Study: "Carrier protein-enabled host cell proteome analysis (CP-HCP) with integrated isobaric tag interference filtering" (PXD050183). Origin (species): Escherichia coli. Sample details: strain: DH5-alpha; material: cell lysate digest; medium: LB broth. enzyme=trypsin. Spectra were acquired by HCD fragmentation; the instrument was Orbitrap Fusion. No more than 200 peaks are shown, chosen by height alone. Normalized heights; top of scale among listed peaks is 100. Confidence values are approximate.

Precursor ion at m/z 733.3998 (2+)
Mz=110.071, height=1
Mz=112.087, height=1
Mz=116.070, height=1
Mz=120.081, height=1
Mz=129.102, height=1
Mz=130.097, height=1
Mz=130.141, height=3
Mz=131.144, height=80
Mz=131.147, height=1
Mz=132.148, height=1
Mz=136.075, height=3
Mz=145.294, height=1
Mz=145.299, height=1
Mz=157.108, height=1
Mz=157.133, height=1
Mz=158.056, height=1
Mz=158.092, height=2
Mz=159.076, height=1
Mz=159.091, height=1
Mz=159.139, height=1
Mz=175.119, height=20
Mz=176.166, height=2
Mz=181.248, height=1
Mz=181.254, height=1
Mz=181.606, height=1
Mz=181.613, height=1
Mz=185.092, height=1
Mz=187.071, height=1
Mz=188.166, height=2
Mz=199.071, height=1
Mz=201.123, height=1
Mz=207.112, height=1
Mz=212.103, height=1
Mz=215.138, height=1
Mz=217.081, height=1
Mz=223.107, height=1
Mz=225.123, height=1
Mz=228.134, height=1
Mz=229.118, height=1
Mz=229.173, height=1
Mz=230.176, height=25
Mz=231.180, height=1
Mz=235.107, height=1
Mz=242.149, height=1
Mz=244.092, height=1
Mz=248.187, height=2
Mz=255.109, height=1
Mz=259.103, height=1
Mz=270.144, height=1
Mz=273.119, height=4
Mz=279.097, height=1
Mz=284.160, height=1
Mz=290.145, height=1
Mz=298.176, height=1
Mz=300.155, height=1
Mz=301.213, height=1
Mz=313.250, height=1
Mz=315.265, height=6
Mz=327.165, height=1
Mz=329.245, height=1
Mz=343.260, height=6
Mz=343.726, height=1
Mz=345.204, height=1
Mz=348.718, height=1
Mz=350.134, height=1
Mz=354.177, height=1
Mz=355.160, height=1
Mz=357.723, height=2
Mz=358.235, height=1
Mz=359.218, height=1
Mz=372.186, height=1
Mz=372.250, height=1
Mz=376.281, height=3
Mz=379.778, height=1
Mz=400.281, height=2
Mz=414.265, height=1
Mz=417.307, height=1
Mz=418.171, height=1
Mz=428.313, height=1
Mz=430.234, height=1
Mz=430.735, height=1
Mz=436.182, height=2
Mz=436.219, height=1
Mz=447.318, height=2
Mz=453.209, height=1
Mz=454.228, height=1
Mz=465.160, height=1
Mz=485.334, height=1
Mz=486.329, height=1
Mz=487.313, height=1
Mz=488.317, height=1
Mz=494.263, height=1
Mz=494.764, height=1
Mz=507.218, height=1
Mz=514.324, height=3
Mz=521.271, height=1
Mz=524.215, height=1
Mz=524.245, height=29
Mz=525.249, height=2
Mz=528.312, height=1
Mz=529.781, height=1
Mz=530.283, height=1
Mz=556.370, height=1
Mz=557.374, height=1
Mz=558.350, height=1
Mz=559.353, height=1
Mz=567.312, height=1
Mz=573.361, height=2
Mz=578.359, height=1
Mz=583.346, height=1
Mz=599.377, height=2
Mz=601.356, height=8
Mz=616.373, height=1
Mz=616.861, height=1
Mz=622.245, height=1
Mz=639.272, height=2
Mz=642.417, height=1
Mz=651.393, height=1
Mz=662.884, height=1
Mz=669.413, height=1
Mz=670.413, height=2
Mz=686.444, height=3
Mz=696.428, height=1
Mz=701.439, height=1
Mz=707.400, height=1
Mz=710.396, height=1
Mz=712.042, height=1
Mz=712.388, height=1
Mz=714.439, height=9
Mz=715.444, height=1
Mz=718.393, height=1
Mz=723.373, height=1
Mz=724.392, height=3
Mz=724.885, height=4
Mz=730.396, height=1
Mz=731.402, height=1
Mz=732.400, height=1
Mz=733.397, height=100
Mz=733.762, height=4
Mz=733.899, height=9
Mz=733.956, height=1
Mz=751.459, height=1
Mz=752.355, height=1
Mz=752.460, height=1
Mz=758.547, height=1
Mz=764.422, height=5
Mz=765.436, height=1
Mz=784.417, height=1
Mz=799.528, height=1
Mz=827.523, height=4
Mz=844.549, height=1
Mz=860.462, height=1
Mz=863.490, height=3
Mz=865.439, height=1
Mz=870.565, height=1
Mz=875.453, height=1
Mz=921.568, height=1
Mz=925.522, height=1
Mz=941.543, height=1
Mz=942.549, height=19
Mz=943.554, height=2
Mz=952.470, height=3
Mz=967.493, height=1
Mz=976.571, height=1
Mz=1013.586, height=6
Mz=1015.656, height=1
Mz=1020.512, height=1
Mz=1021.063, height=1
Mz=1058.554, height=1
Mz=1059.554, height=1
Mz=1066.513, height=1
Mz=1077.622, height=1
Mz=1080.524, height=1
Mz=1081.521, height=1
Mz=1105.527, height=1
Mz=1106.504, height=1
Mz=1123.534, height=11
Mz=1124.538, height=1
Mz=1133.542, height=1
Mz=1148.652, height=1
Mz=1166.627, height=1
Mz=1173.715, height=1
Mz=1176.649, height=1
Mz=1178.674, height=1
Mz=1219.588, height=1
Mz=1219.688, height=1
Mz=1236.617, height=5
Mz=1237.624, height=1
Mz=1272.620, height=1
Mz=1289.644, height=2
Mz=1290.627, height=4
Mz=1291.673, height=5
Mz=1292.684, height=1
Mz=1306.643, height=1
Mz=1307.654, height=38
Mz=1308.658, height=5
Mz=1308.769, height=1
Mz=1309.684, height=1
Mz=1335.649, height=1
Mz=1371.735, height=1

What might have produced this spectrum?
[TMT6plex]-IGNSILDAYDR
ID confidence: confident

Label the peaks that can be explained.
733.397  p++
131.144  reporter ion
524.245  y_4+
175.119  y_1+
942.549  b_7+
1123.534  y_10+
733.899  p++ 13C
714.439  b_5+
601.356  b_4+
315.265  a_1+
343.260  b_1+
1013.586  b_8+
1291.673  b_10+
827.523  b_6+
724.885  p-NH3++
273.119  y_2-NH3+
514.324  b_3+
136.075  Imm-Y
686.444  a_5+
724.392  p-H2O++
130.141  reporter ion
952.470  y_8+
436.182  y_3-NH3+
400.281  b_2+
158.092  y_1-NH3+
639.272  y_5+
525.249  y_4+ 13C
943.554  b_7+ 13C
1066.513  y_9+
279.097  YD internal
1124.538  y_10+ 13C
290.145  y_2+
1176.649  b_9+
507.218  y_4-NH3+
865.439  y_7+
350.134  DAY internal
453.209  y_3+
752.355  y_6+
132.148  reporter ion 13C
486.329  a_3+
622.245  y_5-NH3+
925.522  b_7-NH3+
131.147  reporter ion
207.112  AY-CO internal
112.087  Imm-R-NH3
715.444  b_5+ 13C
799.528  a_6+
229.118  LD internal
201.123  SI internal
696.428  b_5-H2O+
583.346  b_4-H2O+
235.107  AY internal
300.155  LDA internal
187.071  DA internal
259.103  GNS internal
1106.504  y_10-NH3+
157.108  y_1-H2O+
465.160  DAYD internal
1148.652  a_9+
372.186  GNSI internal
1292.684  b_10+ 13C
1105.527  y_10-H2O+
159.076  DA-CO internal